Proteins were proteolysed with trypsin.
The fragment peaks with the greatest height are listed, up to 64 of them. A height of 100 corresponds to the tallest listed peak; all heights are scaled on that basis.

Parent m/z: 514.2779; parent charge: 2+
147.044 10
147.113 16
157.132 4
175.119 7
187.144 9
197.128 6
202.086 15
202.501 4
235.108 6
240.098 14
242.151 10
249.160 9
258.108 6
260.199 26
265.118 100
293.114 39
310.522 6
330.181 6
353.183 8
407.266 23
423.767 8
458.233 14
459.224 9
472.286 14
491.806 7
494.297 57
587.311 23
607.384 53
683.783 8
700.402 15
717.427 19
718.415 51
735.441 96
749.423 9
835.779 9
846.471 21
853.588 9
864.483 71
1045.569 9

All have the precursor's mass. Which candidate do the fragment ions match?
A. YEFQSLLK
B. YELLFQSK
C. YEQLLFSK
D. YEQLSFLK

YEQLSFLK, candidate D. In terms of matched b and y ions, the counts are 5 for A, 4 for B, 6 for C and 8 for D.

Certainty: confident
Peak annotations:
265.12 → a(2)
735.44 → y(6)
864.48 → y(7)
494.30 → y(4)
607.38 → y(5)
718.42 → y(6)-NH3
293.11 → b(2)
260.20 → y(2)
407.27 → y(3)
846.47 → y(7)-H2O
717.43 → y(6)-H2O
147.11 → y(1)
240.10 → int. EQ-H2O
242.15 → int. QL
235.11 → int. SF
258.11 → int. EQ